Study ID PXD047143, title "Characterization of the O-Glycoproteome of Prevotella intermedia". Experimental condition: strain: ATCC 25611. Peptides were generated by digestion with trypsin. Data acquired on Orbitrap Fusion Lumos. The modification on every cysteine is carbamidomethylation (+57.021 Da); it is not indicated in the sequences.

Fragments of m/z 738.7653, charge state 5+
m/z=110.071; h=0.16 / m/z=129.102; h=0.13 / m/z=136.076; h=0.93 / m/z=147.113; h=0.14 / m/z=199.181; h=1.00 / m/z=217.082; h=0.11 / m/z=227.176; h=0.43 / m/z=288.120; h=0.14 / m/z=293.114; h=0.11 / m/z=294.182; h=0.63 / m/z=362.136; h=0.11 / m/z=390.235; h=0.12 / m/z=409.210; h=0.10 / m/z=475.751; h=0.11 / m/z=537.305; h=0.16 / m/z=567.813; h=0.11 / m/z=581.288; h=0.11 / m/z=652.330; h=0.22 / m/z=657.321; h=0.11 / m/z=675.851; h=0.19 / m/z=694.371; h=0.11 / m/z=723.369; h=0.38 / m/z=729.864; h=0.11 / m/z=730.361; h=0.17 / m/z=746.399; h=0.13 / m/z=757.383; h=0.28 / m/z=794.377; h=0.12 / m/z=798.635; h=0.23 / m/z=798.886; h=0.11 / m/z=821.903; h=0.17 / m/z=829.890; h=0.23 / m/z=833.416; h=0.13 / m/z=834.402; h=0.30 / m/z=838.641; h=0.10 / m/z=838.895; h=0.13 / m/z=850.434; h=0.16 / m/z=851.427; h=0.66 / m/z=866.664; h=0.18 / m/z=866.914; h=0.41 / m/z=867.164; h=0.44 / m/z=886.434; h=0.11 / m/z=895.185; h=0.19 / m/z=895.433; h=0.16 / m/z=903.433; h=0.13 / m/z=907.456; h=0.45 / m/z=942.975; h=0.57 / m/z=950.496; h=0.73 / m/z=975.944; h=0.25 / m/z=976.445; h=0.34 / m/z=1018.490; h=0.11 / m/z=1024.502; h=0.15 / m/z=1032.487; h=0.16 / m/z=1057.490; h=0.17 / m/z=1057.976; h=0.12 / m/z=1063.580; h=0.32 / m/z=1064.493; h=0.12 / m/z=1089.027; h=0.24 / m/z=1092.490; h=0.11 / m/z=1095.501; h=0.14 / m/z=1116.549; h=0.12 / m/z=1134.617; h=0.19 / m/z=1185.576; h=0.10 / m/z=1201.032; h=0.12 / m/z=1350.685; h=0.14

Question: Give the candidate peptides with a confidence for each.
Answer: LLICHGIADDNVHIQNAYEYSEALVQADKDFK
Certainty: secure

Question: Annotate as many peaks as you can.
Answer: imm. H = 110.071, y1-H2O = 129.102, imm. Y = 136.076, y1 = 147.113, a2 = 199.181, int(SE) = 217.082, b2 = 227.176, int(SEA) = 288.120, int(YE) = 293.114, y2 = 294.182, y3 = 409.210, y8(2+) = 475.751, y4 = 537.305, y10(2+) = 567.813, y5 = 652.330, y12(2+) = 675.851, b6 = 694.371, y6 = 723.369, b13(2+) = 729.864, b13(2+) M+1 = 730.361, y13(2+) = 757.383, y14(2+) = 821.903, y7-H2O = 833.416, y7-NH3 = 834.402, b15(2+) = 850.434, y7 = 851.427, y15(2+) = 903.433, b16(2+) = 907.456, b17(2+) = 942.975, y8 = 950.496, y27(3+) = 1018.490, b18(2+) = 1024.502, y9 = 1063.580, b19(2+) = 1089.027, y19(2+) = 1116.549, y10 = 1134.617, y12 = 1350.685

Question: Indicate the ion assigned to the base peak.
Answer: The signal at m/z 199.181 is annotated a2: the first 2 residues (LL), charge 1+, minus CO.

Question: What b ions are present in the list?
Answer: b2, b6, b13, b15, b16, b17, b18 and b19.

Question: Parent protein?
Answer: S9 family peptidase (CUB97_08910, A0A2M8MAU8), residues 667 to 698 (other genes whose proteins hold it: 14).

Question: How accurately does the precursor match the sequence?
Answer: The calculated m/z is 738.7639, so the error is +1.9 ppm.